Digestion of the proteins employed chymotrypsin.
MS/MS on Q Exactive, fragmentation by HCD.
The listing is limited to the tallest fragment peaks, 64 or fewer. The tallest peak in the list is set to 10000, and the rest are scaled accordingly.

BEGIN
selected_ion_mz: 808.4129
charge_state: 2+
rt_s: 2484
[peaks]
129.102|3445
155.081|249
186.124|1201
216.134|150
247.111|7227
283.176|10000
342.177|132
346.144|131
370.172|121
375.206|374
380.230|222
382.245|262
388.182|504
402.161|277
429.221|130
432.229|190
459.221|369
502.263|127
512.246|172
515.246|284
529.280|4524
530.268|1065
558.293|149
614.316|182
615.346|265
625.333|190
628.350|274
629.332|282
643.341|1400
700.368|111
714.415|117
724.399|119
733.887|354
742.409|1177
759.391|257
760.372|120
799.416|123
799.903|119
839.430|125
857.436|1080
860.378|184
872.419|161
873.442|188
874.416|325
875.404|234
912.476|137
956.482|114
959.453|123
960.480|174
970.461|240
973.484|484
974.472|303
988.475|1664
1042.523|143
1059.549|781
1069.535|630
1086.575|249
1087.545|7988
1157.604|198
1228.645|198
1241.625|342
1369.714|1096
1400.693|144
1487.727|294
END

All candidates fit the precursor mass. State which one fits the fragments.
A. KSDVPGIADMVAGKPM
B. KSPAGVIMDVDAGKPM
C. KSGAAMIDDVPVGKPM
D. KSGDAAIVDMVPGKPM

D, sequence KSGDAAIVDMVPGKPM.

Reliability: almost certain
Peak annotations: 247.11 (y2), 375.21 (y3), 432.23 (y4), 529.28 (y5), 628.35 (y6), 759.39 (y7), 874.42 (y8), 973.48 (y9), 1086.58 (y10), 1157.60 (y11), 1228.65 (y12), 1400.69 (y14), 1487.73 (y15), 216.13 (b2), 388.18 (b4), 459.22 (b5), 643.34 (b7), 742.41 (b8), 857.44 (b9), 429.22 (b9²⁺), 988.48 (b10), 1087.55 (b11), 1241.63 (b13), 1369.71 (b14), 733.89 (b15²⁺), 370.17 (b4-H2O), 512.25 (b6-H2O), 625.33 (b7-H2O), 724.40 (b8-H2O), 839.43 (b9-H2O), 970.46 (b10-H2O), 1069.54 (b11-H2O), 615.35 (a7), 714.42 (a8), 960.48 (a10), 1059.55 (a11), 799.90 (p-NH3²⁺), 155.08 (internal-PG), 186.12 (internal-GK), 283.18 (internal-PGK), 346.14 (internal-VDM), 380.23 (internal-PGKP), 382.25 (internal-VPGK)